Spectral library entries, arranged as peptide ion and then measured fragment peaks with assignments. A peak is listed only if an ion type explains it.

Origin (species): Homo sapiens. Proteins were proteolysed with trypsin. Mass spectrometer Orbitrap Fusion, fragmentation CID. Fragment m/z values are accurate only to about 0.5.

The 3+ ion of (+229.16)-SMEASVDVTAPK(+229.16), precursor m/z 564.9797
-----
m/z = 473.36; I = 550; ion = y2,
m/z = 474.33; I = 136; ion = y2 isotope,
m/z = 524.82; I = 78; ion = b8^2+,
m/z = 544.41; I = 61; ion = y3,
m/z = 545.36; I = 18; ion = y3 isotope,
m/z = 575.38; I = 91; ion = b9^2+,
m/z = 601.96; I = 1000; ion = b10-H2O^2+,
m/z = 610.91; I = 289; ion = b10^2+,
m/z = 645.43; I = 53; ion = y4,
m/z = 646.35; I = 21; ion = y4 isotope,
m/z = 949.52; I = 32; ion = b7,
m/z = 950.41; I = 11; ion = b7 isotope
-----
Match confidence: very high

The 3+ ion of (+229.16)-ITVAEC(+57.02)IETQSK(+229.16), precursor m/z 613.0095
-----
m/z = 376.22; I = 656; ion = y1,
m/z = 377.29; I = 117; ion = y1 isotope,
m/z = 463.33; I = 779; ion = y2,
m/z = 464.27; I = 120; ion = y2 isotope,
m/z = 508.80; I = 198; ion = b7^2+,
m/z = 573.61; I = 370; ion = b8^2+,
m/z = 591.39; I = 209; ion = y3,
m/z = 607.06; I = 208; ion = p-H2O^3+,
m/z = 623.91; I = 379; ion = b9^2+,
m/z = 674.46; I = 130; ion = y4-H2O,
m/z = 679.12; I = 138; ion = b10-H2O^2+,
m/z = 687.98; I = 233; ion = b10^2+,
m/z = 692.59; I = 145; ion = y4,
m/z = 731.22; I = 1000; ion = b11^2+,
m/z = 743.52; I = 134; ion = b5,
m/z = 821.60; I = 103; ion = y5,
m/z = 903.50; I = 140; ion = b6,
m/z = 1016.63; I = 176; ion = b7
-----
Match confidence: very high